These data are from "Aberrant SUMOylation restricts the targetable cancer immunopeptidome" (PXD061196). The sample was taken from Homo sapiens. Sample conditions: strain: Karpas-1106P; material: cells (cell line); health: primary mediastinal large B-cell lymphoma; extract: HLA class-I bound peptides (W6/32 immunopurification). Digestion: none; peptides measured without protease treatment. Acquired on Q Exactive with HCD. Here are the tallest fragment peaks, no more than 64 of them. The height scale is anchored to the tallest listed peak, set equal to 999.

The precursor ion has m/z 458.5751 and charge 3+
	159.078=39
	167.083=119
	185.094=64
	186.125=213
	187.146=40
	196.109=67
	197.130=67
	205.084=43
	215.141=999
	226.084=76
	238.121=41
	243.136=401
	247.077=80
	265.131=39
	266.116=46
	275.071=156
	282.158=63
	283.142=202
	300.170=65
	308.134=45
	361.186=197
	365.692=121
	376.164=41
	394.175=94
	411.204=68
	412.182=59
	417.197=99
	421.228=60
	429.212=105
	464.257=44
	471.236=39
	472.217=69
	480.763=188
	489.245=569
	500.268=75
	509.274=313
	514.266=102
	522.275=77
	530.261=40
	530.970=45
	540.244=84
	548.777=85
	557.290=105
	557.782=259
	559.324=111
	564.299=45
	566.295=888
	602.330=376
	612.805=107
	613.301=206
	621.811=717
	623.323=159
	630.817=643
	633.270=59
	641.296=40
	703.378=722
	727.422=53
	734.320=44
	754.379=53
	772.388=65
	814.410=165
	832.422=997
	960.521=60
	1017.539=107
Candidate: LENGKETLQRAD
P(correct): 99%
Chemical formula: C56H96N18O22 | Matched intensity: 74% | Observed mass: 1372.703 Da
Peak assignments:
	159.078=39 = unknown
	167.083=119 = unknown
	185.094=64 = unknown
	186.125=213 = int(GK)
	187.146=40 = unknown
	196.109=67 = unknown
	197.130=67 = unknown
	205.084=43 = y2
	215.141=999 = a2
	226.084=76 = unknown
	238.121=41 = unknown
	243.136=401 = b2
	247.077=80 = unknown
	265.131=39 = unknown
	266.116=46 = unknown
	275.071=156 = unknown
	282.158=63 = unknown
	283.142=202 = unknown
	300.170=65 = int(NGK)
	308.134=45 = unknown
	361.186=197 = y3
	365.692=121 = unknown
	376.164=41 = unknown
	394.175=94 = unknown
	411.204=68 = unknown
	412.182=59 = unknown
	417.197=99 = unknown
	421.228=60 = unknown
	429.212=105 = int(ENGK)
	464.257=44 = unknown
	471.236=39 = y4-H2O
	472.217=69 = y4-NH3
	480.763=188 = y8^2
	489.245=569 = y4
	500.268=75 = y9-H2O^2
	509.274=313 = y9^2
	514.266=102 = unknown
	522.275=77 = unknown
	530.261=40 = unknown
	530.970=45 = unknown
	540.244=84 = unknown
	548.777=85 = unknown
	557.290=105 = y10-H2O^2
	557.782=259 = y10-NH3^2
	559.324=111 = unknown
	564.299=45 = unknown
	566.295=888 = y10^2
	602.330=376 = y5
	612.805=107 = unknown
	613.301=206 = unknown
	621.811=717 = y11-H2O^2
	623.323=159 = unknown
	630.817=643 = y11^2
	633.270=59 = unknown
	641.296=40 = unknown
	703.378=722 = y6
	727.422=53 = unknown
	734.320=44 = unknown
	754.379=53 = b7-H2O
	772.388=65 = b7
	814.410=165 = y7-H2O
	832.422=997 = y7
	960.521=60 = y8
	1017.539=107 = y9